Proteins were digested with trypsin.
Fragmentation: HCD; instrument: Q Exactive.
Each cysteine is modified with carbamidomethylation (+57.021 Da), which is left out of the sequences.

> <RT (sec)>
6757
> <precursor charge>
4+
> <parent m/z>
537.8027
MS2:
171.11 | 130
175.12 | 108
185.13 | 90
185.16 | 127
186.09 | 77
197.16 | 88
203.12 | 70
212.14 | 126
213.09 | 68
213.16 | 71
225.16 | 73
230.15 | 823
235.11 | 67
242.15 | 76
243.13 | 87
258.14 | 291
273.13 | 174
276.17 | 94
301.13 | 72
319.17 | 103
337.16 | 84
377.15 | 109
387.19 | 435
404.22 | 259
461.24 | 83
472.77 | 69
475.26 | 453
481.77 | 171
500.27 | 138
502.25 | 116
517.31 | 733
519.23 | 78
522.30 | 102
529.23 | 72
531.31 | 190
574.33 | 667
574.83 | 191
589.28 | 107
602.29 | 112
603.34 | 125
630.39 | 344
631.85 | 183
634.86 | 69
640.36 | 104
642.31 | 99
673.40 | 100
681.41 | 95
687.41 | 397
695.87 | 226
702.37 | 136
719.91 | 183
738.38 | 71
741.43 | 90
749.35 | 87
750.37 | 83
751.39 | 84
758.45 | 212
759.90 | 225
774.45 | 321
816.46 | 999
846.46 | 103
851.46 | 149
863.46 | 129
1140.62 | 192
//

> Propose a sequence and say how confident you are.
  KLRPGEPPSVSGGQQLLQTR: 0.99

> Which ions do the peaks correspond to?
517.31: y4
630.39: y5
404.22: y3
695.87: b14(2+)
759.90: b15(2+)
758.45: y6
574.83: b11(2+)
531.31: b10(2+)
631.85: b13(2+)
481.77: b9(2+)
175.12: y1
522.30: b10-18(2+)
681.41: b6
276.17: y2
741.43: y6-17
751.39: b15-17(2+)
225.16: b2-17
472.77: b9-18(2+)

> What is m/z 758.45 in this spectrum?
Ion: y6. m/z: 758.45. Corresponds to the last 6 residues (QLLQTR), charge 1+.